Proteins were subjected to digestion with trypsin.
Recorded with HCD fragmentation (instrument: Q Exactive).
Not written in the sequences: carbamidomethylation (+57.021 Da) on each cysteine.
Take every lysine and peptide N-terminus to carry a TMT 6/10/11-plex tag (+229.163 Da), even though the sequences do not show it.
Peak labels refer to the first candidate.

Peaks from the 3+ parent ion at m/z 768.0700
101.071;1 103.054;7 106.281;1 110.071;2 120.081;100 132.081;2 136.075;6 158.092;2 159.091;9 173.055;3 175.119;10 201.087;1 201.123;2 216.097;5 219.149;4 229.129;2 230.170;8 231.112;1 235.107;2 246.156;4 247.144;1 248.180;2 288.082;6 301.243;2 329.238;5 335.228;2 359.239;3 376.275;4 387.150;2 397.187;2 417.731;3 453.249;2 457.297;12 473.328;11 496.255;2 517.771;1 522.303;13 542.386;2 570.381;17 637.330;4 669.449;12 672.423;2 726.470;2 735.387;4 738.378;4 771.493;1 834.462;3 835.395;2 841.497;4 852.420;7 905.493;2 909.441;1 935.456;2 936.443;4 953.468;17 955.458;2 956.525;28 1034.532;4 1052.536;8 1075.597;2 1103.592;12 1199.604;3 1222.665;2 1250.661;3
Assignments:
| m/z | ion |
|---|---|
| 175.119 | y1 |
| 246.156 | y2 |
| 359.239 | y3 |
| 522.303 | y4 |
| 637.330 | y5 |
| 738.378 | y6 |
| 852.420 | y7 |
| 953.468 | y8 |
| 1052.536 | y9 |
| 1199.604 | y10 |
| 329.238 | b1 |
| 457.297 | b2 |
| 570.381 | b3 |
| 669.449 | b4 |
| 726.470 | b5 |
| 841.497 | b6 |
| 956.525 | b7 |
| 1103.592 | b8 |
| 1250.661 | b9 |
| 158.092 | y1-NH3 |
| 229.129 | y2-NH3 |
| 835.395 | y7-NH3 |
| 935.456 | y8-H2O |
| 936.443 | y8-NH3 |
| 1034.532 | y9-H2O |
| 517.771 | y9-H2O^2 |
| 301.243 | a1 |
| 542.386 | a3 |
| 1075.597 | a8 |
| 1222.665 | a9 |
| 173.055 | internal GD |
| 201.123 | internal VT |
| 216.097 | internal TN |
| 219.149 | internal FV-CO |
| 247.144 | internal FV |
| 288.082 | internal GDD |
| 387.150 | internal VGDD |
| 101.071 | immonium Q |
| 120.081 | immonium F |
| 136.075 | immonium Y |
| 230.170 | tag ion |
Putative IDs:
1) VQLVGDDFFVTNTDYLAR (99%)
PTMs: only the fixed ones; Chemical formula: C102[13C]4H161N24[15N]O32; Error: +1.6 ppm; Share of listed intensity explained: 83%; Cleavages seen: 17 of 17; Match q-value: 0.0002; Order not shown by the fragments: none
Apparently also in the isolation window: AYEAAVAELGLDVVAQPK (3+), giving y1 376.275, y2 473.328, y4 672.423, b5 735.387, y5 771.493, b7 905.493